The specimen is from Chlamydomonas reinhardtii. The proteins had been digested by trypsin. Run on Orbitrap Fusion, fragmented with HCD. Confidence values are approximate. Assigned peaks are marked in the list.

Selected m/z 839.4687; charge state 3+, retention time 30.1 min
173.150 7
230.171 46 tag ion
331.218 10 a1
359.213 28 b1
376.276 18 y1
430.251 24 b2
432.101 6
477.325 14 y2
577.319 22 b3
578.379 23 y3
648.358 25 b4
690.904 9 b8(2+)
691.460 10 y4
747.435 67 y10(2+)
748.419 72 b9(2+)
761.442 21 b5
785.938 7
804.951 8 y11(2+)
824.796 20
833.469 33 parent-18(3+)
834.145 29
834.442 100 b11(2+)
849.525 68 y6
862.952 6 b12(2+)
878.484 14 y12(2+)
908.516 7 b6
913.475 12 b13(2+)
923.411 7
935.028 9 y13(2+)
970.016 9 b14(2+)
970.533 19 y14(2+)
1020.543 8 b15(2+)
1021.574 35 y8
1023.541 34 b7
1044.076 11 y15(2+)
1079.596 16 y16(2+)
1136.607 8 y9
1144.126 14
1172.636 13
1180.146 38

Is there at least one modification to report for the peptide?
Affirmative: a TMT 6/10/11-plex tag on the N-terminus, a TMT 6/10/11-plex tag on K8 and a TMT 6/10/11-plex tag on K17.

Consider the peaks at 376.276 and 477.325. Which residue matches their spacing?
A difference of 101.049 is observed; it matches threonine (T), residue mass 101.048.

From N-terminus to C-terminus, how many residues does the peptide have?
Residues: 17.

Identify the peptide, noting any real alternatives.
[TMT6plex]-EAFALFDK[TMT6plex]DGDGTITTK[TMT6plex]
ID confidence: 0.99

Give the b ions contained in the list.
b1, b2, b3, b4, b5, b6, b7, b8, b9, b11, b12, b13, b14 and b15.